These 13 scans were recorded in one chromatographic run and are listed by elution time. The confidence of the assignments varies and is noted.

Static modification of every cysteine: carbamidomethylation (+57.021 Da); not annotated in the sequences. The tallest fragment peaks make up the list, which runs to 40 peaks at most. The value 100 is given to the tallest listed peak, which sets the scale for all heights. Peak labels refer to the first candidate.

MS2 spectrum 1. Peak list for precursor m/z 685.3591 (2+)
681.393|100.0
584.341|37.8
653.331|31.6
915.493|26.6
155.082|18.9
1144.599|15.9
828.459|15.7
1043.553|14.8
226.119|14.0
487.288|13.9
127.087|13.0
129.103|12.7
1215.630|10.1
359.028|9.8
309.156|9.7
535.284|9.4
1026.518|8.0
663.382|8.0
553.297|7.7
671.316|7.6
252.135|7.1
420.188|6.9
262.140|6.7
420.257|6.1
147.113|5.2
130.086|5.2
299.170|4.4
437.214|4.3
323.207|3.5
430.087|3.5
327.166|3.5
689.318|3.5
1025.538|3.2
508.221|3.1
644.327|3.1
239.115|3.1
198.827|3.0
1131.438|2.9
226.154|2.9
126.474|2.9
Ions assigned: nothing assigned
Top hit: unassigned
Neutral mass: 1368.704 Da

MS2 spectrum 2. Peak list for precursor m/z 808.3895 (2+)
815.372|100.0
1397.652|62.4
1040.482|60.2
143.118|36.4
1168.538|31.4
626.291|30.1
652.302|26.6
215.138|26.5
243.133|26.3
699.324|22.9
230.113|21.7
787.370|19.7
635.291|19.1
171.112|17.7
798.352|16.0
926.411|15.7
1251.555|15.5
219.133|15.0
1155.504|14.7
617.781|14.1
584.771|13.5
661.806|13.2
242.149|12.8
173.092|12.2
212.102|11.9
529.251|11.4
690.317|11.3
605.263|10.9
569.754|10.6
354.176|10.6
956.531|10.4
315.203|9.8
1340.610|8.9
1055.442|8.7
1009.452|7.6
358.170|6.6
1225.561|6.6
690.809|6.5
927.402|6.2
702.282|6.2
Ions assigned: nothing assigned
Top hit: none found
Neutral mass: 1614.764 Da

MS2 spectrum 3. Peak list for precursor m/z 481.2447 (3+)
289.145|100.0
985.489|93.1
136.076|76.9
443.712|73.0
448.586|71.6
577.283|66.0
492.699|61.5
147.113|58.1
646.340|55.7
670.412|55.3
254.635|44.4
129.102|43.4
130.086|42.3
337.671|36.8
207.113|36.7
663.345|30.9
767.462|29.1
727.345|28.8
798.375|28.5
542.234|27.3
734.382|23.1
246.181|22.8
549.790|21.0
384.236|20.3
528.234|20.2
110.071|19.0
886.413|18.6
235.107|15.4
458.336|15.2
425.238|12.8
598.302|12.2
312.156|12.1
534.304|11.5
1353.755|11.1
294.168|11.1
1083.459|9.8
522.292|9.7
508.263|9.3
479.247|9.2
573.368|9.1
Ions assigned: nothing assigned
Top hit: none found
Neutral mass: 1440.712 Da

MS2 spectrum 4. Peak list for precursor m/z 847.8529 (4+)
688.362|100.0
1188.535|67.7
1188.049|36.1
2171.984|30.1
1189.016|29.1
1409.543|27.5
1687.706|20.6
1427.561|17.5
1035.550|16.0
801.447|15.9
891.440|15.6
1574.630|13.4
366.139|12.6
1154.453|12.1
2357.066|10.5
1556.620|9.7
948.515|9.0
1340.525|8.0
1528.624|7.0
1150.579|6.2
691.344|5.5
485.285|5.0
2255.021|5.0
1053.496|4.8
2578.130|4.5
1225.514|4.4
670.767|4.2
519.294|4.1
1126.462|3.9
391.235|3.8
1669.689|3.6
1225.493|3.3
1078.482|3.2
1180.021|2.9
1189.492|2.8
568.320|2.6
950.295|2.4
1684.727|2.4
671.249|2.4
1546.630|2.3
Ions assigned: nothing assigned
Top hit: unidentified
Neutral mass: 3387.382 Da

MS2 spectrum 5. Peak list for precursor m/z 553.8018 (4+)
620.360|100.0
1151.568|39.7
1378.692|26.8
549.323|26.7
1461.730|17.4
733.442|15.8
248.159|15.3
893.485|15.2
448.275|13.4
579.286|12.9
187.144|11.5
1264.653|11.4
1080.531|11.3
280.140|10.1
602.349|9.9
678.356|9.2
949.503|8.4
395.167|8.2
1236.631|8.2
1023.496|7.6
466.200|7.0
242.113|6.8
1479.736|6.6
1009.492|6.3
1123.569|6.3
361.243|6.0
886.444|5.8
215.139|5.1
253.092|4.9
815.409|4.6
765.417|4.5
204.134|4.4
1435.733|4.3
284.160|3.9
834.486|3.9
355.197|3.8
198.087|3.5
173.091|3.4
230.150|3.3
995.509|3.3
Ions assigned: nothing assigned
Top hit: unassigned
Neutral mass: 2211.178 Da

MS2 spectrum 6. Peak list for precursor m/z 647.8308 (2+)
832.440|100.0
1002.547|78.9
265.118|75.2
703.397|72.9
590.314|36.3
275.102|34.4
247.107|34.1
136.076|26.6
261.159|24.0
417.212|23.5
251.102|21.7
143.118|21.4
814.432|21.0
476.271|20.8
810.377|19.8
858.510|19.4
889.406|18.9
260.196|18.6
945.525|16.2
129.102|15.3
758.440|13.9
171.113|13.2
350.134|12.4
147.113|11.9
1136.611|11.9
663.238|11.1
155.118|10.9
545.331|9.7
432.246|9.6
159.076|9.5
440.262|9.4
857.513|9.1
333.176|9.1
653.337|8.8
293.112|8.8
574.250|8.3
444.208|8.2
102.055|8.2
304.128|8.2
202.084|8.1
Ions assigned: nothing assigned
Top hit: unassigned
Neutral mass: 1293.647 Da

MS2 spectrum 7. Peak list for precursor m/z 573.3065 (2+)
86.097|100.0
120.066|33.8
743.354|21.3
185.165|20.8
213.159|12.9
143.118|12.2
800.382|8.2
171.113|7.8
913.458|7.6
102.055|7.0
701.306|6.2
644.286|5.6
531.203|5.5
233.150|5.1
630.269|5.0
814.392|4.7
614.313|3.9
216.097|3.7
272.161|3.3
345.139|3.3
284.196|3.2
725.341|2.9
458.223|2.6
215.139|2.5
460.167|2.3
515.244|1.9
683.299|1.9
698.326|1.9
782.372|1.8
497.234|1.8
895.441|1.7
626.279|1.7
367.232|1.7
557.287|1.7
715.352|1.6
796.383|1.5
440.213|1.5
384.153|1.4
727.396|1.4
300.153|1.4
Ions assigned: nothing assigned
Top hit: no reliable match
Neutral mass: 1144.598 Da

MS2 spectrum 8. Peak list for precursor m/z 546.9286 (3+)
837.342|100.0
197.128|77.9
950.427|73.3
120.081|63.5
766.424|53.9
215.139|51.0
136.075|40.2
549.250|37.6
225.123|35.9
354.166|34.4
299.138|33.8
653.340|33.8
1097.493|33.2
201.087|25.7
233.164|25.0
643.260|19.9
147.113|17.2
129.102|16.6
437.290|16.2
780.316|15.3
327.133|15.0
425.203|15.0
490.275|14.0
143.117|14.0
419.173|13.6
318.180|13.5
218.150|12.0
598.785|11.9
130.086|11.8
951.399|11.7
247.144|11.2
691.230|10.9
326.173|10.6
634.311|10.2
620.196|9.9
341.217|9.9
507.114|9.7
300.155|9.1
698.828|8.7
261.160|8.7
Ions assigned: nothing assigned
Top hit: no reliable match
Neutral mass: 1637.764 Da

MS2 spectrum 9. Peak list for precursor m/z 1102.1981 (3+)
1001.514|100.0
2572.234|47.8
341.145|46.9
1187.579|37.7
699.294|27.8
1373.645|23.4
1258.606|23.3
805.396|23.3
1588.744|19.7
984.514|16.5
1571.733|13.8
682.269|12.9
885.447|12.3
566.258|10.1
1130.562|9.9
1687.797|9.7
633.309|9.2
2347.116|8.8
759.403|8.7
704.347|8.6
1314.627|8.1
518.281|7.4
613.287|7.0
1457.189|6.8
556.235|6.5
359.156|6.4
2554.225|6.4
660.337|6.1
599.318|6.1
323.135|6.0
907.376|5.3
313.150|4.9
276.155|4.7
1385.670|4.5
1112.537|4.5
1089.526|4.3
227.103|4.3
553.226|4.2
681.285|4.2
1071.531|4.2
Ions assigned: nothing assigned
Top hit: none found
Neutral mass: 3303.572 Da

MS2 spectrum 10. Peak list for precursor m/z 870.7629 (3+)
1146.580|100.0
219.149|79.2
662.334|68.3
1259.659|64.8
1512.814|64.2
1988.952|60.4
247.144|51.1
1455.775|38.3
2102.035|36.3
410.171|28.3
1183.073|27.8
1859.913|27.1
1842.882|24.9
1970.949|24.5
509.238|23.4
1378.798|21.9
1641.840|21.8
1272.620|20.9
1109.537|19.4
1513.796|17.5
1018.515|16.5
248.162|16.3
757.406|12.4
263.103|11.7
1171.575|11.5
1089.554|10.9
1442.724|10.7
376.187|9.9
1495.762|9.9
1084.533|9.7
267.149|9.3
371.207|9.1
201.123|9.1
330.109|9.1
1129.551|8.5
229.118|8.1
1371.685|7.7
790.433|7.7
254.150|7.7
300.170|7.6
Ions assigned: nothing assigned
Top hit: not identified
Neutral mass: 2609.267 Da
Several fragments fit a peptide of similar m/z: LWAVTSGEFAGTTFVR, 2+, precursor 871.45. Ions: 300.170: b2 | 371.207: b3 | 1171.575: y11 | 1272.620: y12 | 1371.685: y13 | 1442.724: y14

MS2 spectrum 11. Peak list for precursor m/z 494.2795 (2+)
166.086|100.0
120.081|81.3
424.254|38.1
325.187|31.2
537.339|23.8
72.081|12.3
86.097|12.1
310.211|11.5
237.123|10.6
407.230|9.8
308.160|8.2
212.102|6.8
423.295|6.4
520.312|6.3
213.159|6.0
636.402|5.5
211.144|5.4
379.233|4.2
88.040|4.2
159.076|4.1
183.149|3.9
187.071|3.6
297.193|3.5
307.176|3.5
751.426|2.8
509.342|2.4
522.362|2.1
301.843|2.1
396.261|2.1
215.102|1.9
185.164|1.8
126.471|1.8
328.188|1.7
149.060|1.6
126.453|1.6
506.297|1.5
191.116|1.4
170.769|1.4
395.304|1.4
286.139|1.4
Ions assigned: nothing assigned
Top hit: none found
Neutral mass: 986.544 Da

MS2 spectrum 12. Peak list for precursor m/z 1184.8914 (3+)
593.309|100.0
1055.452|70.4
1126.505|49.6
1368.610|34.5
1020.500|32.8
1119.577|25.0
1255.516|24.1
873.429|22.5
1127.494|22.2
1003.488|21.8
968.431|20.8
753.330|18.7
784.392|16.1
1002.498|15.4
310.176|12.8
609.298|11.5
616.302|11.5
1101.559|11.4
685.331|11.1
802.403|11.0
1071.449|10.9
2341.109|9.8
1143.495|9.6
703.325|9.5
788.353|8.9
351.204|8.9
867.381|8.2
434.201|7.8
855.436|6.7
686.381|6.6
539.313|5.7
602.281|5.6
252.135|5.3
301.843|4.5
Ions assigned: nothing assigned
Top hit: no peptide assigned
Neutral mass: 3551.652 Da

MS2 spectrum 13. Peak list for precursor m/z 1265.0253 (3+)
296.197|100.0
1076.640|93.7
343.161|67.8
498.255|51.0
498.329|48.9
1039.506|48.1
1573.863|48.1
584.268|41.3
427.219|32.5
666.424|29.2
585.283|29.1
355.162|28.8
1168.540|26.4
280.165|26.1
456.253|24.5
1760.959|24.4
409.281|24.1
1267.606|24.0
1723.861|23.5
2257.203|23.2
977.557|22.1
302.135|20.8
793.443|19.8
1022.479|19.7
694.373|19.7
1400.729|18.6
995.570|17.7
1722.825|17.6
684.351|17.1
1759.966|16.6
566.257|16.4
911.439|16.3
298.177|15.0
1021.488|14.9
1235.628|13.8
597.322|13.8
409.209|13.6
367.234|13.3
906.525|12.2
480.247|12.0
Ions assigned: nothing assigned
Top hit: no confident match
Neutral mass: 3792.054 Da

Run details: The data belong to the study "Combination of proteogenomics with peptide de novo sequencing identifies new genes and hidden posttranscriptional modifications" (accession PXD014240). Species of origin: Sordaria macrospora. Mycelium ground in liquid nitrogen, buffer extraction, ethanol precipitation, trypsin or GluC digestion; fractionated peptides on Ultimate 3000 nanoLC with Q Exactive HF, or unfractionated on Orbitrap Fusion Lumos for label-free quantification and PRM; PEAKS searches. Sample conditions: strain: R19027 (wild type); genotype: wild type; genome: PRJNA391581; material: mycelium; time: 7 days; medium: BMM liquid medium; method: trypsin digestion, pH 8. The proteins underwent trypsin digestion.